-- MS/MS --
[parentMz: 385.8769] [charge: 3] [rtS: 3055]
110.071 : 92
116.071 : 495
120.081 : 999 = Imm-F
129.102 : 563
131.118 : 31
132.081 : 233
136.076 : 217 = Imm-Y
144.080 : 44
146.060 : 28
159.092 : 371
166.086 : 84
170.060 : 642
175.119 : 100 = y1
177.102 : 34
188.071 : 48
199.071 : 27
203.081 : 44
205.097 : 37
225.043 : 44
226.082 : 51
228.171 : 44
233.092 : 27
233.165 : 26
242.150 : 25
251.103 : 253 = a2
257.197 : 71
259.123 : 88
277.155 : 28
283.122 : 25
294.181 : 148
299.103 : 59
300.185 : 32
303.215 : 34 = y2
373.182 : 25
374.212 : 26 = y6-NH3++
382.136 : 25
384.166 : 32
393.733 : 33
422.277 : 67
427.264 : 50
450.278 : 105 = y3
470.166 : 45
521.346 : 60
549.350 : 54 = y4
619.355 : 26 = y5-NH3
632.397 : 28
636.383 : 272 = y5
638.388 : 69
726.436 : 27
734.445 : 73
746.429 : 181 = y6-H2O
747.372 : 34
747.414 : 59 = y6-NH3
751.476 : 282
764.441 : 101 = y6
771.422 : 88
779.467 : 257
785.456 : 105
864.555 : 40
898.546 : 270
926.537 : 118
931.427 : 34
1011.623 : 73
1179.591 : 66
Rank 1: DYIQSVFKR
Confidence: secure, 99%
Elemental formula: C53H82N14O15; Backbone bonds with an ion: 6 of 8; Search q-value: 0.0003; Neutral mass: 1154.609 Da; Order not fixed by the main ion series: D1-I3

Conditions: The sample originates from Homo sapiens. Conditions of this sample: material: lung tumor tissue; clinical group: non-small cell lung carcinoma; extract: MHC class I immunoprecipitation (W6/32), eluted peptides. The workflow contained no protease digestion step. The instrument in this experiment was orbitrap.